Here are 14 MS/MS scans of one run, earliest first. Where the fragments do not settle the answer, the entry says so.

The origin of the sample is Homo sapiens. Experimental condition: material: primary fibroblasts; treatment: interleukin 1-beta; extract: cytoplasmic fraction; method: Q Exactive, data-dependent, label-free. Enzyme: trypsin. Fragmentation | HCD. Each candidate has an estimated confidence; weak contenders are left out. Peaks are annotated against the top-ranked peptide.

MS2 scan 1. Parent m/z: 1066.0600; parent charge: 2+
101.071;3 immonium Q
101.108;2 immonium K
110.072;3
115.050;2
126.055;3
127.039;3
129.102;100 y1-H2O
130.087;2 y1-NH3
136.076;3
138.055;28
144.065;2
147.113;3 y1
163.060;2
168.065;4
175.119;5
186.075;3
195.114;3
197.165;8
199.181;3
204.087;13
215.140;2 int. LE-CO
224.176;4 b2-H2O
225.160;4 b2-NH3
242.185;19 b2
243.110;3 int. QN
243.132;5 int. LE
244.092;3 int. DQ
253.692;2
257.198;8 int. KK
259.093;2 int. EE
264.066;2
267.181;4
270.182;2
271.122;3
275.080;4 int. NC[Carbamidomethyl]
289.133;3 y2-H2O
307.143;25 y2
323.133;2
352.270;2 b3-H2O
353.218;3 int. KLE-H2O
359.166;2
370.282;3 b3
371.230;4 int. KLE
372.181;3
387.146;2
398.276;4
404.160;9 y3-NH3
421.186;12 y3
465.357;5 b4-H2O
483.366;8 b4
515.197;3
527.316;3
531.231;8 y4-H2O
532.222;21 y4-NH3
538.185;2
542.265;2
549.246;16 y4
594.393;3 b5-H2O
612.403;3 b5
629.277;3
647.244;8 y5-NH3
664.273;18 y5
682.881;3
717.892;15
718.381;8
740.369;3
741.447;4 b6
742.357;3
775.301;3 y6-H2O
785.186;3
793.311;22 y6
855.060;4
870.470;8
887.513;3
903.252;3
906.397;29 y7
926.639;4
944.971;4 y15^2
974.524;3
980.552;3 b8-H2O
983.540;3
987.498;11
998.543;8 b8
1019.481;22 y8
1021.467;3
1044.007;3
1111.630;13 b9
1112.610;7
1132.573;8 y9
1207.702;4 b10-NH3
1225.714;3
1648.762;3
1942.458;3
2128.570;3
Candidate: LKKLEEEQIILEDQNC[Carbamidomethyl]K as its M+1 isotope, 90%
Formula: C91H156N24O32S | Source protein: Myosin-9 (MYH9, P35579)

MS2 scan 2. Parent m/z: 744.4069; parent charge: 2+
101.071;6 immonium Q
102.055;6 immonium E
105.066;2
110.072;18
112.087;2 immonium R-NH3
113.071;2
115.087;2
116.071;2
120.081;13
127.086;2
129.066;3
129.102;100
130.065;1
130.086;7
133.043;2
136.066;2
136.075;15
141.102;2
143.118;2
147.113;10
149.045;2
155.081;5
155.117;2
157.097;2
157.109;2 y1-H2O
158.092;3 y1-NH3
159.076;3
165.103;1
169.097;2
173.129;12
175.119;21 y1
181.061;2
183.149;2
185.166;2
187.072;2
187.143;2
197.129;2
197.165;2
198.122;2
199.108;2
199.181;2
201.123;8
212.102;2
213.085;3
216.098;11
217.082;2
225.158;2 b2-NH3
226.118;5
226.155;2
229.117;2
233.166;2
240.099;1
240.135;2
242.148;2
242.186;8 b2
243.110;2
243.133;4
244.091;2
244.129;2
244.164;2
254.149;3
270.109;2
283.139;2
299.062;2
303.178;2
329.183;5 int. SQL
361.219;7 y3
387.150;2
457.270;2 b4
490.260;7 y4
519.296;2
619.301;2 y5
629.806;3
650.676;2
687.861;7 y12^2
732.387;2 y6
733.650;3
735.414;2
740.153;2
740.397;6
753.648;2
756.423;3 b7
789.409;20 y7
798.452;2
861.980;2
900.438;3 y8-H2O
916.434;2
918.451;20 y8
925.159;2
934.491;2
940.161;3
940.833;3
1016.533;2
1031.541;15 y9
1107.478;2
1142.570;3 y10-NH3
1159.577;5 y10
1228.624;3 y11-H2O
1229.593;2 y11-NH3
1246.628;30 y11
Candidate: IKSQLEGLEESVR, 99%
Formula: C63H110N18O23 | Source protein: Plexin-B2 (PLXNB2, O15031)

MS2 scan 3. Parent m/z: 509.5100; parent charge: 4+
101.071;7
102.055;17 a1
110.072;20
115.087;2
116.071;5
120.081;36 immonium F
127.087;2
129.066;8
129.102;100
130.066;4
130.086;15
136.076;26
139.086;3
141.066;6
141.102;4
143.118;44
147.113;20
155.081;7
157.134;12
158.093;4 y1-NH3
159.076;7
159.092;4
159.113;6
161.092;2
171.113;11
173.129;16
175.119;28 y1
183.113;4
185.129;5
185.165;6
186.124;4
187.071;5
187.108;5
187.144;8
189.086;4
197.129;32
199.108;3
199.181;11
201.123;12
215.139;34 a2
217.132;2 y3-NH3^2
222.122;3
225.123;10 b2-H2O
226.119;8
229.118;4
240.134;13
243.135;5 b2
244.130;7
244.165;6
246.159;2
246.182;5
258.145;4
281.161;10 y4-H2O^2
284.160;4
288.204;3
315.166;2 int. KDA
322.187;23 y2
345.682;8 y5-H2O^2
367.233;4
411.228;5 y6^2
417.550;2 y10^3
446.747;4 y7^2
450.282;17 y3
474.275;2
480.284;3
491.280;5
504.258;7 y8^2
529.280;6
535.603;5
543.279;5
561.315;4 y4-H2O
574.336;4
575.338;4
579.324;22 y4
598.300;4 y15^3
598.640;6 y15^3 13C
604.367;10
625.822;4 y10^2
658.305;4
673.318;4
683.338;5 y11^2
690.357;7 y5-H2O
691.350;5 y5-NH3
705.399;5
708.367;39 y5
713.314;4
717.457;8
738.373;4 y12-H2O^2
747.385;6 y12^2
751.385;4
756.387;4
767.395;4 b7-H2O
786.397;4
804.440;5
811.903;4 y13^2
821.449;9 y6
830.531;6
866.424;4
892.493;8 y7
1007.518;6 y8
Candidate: ELGLEKDDKDAIEEKFR, 90%
Formula: C88H143N23O32 | Source protein: Lon protease homolog, mitochondrial (LONP1, P36776)

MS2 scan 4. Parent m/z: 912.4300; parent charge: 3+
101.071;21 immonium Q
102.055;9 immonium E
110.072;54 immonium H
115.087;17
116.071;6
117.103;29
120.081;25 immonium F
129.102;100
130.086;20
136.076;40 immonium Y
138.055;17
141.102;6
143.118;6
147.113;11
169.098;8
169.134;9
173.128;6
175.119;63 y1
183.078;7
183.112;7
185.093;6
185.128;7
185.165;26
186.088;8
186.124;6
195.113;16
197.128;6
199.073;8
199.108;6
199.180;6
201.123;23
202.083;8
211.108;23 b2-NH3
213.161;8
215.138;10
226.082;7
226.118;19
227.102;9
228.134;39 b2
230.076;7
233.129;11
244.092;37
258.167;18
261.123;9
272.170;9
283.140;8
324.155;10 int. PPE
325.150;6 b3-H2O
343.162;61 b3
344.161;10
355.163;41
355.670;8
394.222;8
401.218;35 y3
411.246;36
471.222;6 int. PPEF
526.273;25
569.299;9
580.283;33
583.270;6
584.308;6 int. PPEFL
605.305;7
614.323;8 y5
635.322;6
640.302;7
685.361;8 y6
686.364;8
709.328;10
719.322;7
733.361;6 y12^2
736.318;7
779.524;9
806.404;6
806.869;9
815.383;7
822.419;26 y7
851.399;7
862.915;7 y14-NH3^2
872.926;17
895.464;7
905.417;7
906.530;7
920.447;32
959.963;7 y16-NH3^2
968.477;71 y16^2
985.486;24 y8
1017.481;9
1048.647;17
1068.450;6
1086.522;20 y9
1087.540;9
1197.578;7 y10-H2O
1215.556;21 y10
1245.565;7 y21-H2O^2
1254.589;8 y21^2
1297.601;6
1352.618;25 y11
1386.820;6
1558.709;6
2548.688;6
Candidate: VQDIN[Deamidated]DNPPEFLHETYHANVPER, 50% / VQDINDN[Deamidated]PPEFLHETYHANVPER, 50%
Localization is not certain.
Source protein: Cadherin-11 (CDH11, P55287)

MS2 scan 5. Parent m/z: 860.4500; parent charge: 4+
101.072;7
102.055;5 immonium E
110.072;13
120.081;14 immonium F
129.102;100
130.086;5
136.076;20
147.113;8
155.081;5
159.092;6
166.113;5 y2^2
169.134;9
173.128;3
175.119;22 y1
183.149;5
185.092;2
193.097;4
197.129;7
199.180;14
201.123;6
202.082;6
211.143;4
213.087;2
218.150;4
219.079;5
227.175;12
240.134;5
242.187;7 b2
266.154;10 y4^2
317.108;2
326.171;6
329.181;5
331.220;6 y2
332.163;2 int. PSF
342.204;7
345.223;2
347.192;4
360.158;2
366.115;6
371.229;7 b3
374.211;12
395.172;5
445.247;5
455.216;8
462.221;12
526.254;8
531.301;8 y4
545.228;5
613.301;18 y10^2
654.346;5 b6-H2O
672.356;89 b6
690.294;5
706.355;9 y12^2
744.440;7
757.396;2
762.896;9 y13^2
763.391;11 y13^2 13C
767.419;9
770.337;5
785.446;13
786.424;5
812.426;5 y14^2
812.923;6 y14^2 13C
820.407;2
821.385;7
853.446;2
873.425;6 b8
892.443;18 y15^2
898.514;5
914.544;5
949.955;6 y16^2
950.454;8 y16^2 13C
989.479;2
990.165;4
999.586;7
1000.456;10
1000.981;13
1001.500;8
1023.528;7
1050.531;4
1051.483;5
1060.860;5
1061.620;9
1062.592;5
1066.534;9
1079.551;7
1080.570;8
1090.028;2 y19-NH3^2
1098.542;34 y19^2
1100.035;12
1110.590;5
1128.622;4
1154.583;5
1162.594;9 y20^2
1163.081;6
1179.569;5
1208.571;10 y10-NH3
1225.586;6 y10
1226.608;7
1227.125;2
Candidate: LKETAENSLKKPVTDC[Carbamidomethyl]VISVPSFFTDAERR as its M+1 isotope, 90%
Formula: C150H245N41O49S | Source protein: Heat shock protein 105 kDa (HSPH1, Q92598)

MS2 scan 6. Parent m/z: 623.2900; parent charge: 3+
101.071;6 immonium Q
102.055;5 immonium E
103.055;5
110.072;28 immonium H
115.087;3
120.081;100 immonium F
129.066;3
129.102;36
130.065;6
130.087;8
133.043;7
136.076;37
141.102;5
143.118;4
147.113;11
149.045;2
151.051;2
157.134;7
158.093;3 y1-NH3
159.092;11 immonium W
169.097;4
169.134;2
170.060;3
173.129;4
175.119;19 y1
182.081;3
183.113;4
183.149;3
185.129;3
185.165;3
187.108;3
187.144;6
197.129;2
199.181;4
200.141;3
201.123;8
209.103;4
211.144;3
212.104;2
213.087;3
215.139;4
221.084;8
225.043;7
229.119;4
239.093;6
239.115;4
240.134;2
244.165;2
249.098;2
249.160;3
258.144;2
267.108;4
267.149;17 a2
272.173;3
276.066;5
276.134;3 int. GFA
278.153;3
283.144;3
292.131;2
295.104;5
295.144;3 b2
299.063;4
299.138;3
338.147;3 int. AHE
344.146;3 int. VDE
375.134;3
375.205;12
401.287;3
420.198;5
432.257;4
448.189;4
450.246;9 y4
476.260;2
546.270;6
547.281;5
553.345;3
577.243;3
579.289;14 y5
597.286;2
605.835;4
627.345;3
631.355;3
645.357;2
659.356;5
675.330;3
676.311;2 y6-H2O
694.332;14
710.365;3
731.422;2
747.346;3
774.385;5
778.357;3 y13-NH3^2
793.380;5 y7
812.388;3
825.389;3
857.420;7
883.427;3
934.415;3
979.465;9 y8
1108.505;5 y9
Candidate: FFQQAHEWVDEGFAR as its M+1 isotope, 90%
Formula: C87H115N23O24 | Source protein: Rho guanine nucleotide exchange factor 40 (ARHGEF40, Q8TER5)

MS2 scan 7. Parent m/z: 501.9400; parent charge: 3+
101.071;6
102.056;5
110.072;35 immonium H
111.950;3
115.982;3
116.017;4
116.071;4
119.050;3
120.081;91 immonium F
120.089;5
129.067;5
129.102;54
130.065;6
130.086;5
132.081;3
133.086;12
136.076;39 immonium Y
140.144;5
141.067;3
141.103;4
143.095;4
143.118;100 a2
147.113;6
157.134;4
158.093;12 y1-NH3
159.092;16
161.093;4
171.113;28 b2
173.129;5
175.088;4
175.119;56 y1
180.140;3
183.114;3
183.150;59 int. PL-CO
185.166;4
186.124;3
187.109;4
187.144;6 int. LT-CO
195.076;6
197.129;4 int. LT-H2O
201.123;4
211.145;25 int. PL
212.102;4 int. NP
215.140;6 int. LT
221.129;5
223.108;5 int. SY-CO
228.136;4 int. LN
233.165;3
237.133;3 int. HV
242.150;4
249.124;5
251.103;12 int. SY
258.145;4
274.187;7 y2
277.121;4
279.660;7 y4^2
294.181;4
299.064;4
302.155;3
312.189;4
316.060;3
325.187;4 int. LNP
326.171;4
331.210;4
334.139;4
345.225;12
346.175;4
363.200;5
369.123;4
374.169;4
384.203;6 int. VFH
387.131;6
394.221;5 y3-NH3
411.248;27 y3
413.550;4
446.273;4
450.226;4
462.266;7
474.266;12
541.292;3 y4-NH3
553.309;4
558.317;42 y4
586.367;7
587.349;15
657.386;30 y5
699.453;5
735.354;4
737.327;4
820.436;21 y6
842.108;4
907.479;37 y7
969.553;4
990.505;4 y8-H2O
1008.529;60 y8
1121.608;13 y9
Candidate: GLNPLTSYVFHVR as its M+1 isotope, 55% / GLN[Deamidated]PLTSYVFHVR, 35%
The 1 Da shift has two readings: isotope or deamidation.
Source protein: Ephrin type-A receptor 4 (EPHA4, P54764)

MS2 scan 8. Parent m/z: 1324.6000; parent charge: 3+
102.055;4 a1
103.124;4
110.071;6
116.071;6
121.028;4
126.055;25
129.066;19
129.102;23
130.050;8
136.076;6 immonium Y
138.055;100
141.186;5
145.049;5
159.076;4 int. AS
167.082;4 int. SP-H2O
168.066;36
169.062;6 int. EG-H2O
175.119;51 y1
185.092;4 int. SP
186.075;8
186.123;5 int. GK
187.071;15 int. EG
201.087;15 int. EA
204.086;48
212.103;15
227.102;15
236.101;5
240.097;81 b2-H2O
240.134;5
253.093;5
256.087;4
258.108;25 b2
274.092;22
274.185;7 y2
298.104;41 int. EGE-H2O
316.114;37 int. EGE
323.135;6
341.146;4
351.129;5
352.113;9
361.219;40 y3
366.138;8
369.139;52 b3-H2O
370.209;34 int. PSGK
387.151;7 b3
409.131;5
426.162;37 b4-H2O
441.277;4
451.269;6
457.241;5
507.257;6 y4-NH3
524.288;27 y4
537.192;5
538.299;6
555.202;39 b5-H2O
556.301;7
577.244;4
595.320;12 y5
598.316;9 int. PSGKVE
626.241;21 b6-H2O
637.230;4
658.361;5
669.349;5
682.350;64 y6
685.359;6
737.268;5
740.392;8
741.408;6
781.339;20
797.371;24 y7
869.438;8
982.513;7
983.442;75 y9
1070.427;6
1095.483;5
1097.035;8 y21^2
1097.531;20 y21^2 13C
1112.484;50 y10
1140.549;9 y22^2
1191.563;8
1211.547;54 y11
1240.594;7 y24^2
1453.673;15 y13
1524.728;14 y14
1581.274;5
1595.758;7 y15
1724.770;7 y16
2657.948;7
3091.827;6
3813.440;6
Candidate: Q[Deamidated]QEGEASSQDMTAQVTSPSGKVEAAEIVEGEDSAYSVR, 95%
Formula: C162H259N45O69S | Source protein: Filamin-C (FLNC, Q14315)

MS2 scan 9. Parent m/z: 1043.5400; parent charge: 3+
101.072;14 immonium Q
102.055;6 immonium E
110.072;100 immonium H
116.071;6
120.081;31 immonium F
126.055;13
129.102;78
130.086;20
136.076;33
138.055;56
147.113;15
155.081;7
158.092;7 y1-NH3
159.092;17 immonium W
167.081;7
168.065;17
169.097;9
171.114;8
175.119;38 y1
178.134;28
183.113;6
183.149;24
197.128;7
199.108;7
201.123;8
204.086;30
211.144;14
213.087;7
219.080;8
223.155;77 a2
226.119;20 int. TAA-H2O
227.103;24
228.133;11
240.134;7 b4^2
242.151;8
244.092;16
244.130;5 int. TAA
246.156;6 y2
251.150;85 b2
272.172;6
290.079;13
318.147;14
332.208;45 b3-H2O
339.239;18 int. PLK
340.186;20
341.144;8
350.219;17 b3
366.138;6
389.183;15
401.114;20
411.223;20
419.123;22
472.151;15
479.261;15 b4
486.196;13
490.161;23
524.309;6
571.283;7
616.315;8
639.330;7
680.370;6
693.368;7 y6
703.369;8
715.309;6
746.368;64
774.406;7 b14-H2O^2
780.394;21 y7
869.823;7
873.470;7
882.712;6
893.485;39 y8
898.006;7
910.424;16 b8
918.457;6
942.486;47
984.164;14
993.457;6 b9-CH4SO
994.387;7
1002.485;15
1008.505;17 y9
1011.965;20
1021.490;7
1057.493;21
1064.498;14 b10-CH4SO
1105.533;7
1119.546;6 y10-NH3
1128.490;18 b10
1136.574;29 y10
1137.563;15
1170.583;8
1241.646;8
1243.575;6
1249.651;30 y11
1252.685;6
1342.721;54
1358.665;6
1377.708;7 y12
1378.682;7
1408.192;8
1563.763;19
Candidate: HLVESTNEM[Oxidation]APLKVWQLQDLSFQTAAR, 90%
Formula: C138H218N38O43S | Source protein: UDP-glucose:glycoprotein glucosyltransferase 1 (UGGT1, Q9NYU2)

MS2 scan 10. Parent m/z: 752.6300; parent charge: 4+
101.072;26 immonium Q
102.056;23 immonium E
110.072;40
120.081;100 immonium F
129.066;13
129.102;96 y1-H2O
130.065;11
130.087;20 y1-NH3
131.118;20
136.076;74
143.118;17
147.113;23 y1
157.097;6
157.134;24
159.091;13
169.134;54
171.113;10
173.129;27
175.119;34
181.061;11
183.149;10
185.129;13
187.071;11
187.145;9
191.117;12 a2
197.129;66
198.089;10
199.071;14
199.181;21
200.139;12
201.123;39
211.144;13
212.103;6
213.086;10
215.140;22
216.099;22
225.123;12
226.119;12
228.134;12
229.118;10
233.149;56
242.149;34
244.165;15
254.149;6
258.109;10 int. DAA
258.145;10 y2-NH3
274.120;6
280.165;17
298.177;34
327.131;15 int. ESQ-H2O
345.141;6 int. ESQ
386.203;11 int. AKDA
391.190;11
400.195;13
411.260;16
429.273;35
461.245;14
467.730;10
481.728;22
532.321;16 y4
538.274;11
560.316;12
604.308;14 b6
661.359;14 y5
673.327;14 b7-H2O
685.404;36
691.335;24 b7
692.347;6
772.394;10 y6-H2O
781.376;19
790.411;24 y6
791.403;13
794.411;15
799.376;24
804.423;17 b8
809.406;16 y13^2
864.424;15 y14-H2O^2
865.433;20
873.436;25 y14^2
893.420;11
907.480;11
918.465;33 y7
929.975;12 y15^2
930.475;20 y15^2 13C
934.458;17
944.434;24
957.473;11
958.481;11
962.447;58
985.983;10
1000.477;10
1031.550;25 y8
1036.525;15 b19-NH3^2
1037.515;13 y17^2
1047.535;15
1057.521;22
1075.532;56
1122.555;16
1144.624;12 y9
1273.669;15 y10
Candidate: FAKDAASLESQLQDTQELLQEETRQK as its M+1 isotope, 90%
Formula: C127H208N36O48 | Source protein: Myosin-10 (MYH10, P35580)

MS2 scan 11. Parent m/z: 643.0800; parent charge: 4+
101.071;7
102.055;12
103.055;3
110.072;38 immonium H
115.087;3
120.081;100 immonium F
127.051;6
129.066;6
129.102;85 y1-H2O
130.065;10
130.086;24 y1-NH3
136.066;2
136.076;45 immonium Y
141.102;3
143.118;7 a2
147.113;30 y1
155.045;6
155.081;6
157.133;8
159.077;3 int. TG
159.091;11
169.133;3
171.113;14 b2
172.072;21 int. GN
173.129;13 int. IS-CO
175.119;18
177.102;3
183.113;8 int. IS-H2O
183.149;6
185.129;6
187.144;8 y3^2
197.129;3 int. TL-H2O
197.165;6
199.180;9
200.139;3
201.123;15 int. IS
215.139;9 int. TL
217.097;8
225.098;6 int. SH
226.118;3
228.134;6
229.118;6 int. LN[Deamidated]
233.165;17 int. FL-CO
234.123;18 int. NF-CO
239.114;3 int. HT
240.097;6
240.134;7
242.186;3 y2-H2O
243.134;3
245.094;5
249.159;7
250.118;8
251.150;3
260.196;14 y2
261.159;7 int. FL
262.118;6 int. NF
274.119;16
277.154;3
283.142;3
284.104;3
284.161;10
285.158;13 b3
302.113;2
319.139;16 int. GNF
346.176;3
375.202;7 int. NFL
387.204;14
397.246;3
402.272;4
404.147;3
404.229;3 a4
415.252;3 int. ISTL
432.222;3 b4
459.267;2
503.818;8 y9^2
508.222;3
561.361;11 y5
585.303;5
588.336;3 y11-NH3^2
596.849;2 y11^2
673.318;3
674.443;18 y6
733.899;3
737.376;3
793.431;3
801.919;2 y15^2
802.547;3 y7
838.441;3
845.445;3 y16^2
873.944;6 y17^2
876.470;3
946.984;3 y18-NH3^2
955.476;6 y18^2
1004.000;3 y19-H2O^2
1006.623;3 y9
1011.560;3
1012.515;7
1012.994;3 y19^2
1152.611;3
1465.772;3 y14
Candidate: IGNFLN[Deamidated]YGSHTGDADGFKISTLLK, 95%
Formula: C116H177N29O37 | Source protein: Inverted formin-2 (INF2, Q27J81)

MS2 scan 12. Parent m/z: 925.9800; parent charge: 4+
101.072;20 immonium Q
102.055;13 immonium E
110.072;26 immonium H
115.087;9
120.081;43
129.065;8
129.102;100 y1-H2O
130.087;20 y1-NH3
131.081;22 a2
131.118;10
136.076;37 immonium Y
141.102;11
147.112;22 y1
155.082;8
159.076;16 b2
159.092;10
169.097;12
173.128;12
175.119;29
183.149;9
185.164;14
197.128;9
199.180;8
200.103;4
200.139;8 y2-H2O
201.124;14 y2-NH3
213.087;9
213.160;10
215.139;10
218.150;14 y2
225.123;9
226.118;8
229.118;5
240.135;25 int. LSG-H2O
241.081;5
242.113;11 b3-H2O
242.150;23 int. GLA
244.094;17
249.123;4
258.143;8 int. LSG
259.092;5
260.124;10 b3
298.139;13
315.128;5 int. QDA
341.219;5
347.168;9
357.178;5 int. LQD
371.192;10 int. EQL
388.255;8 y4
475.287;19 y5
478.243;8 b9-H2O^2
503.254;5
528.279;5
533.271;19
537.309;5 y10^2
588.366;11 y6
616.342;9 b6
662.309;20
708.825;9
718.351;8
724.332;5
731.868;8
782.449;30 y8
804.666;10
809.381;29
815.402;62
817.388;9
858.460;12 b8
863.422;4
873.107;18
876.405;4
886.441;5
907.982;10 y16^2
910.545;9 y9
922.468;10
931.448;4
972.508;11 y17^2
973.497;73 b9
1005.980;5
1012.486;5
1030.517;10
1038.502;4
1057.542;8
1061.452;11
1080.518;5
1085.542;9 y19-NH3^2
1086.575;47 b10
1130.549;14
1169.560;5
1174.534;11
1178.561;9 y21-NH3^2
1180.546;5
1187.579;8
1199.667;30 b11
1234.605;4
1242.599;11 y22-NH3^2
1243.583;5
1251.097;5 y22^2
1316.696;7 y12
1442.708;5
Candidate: SATVTRLEDLLQDAQDEKEQLNEYKGHLSGLAK as its M+1 isotope, 85% / something else, 15%
Formula: C158H259N45O57 | Source protein: Plectin (PLEC, Q15149)

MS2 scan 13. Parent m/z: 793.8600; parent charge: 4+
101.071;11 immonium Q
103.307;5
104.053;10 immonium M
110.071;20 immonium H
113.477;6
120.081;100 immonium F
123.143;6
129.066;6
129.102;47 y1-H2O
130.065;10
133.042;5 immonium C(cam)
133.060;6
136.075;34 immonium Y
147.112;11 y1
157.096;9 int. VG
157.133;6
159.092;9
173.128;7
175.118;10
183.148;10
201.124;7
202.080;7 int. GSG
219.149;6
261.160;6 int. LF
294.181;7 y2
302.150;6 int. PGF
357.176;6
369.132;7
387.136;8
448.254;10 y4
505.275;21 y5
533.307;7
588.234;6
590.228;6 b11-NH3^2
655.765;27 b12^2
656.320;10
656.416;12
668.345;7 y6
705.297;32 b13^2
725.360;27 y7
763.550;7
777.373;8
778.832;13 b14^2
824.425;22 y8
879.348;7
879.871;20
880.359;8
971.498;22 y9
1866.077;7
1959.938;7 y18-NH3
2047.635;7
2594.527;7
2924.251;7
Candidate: KYC[Carbamidomethyl]GSGFHGSDNVFSN[Deamidated]MQALFVGYGPGFK, 80% / KYC[Carbamidomethyl]GSGFHGSDNVFSNMQ[Deamidated]ALFVGYGPGFK, 5% / something else, 15%
Localization is not certain.
Source protein: Ectonucleotide pyrophosphatase/phosphodiesterase family member 1 (ENPP1, P22413)

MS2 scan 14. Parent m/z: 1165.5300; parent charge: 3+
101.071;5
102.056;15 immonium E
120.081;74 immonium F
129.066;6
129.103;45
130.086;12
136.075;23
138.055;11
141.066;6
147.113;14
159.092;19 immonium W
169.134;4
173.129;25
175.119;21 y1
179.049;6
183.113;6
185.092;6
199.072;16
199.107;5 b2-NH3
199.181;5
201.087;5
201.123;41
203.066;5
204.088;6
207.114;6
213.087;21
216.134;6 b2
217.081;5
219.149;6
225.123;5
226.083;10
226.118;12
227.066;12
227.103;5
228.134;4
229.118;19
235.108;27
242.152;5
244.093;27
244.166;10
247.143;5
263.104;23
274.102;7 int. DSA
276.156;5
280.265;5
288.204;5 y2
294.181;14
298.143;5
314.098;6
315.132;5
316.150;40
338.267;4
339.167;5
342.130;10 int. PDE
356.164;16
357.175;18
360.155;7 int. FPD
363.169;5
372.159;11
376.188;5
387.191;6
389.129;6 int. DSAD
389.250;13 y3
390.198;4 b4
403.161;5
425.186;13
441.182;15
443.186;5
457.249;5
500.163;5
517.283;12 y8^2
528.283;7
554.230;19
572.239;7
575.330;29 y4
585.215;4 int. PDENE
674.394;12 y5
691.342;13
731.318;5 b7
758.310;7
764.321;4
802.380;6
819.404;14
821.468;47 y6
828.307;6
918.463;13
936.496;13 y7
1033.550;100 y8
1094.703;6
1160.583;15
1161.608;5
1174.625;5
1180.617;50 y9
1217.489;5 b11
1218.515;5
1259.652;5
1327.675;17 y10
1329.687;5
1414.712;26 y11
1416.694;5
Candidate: SKSSPDENENEVEDSADFVSFFPDFVWTLR as its M+1 isotope, 90%
Formula: C156H221N37O55 | Source protein: Guanylate-binding protein 1 (GBP1, P32455)